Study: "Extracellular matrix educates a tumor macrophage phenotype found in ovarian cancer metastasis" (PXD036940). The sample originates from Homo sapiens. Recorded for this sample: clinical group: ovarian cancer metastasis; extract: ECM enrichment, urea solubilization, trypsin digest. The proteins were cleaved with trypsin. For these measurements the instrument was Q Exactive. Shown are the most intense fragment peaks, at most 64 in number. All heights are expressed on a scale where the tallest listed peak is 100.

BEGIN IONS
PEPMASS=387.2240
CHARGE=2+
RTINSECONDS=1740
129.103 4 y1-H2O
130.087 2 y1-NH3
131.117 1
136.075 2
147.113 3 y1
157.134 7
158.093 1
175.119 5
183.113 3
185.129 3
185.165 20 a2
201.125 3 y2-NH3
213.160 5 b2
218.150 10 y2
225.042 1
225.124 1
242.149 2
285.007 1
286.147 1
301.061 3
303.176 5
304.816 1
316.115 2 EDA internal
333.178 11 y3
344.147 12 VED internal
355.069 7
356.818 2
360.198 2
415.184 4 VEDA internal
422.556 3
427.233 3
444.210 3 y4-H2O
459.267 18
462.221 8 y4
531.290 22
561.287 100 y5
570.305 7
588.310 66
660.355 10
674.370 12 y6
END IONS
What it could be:
  VIVEDAK (firm)
Theoretical neutral mass: 772.4331 Da | Matched intensity: 52% | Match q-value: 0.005 | Taxon: Homo sapiens | Neutral mass: 772.433 Da | Specificity: one end was not made by the enzyme | Residues the ladder does not order: none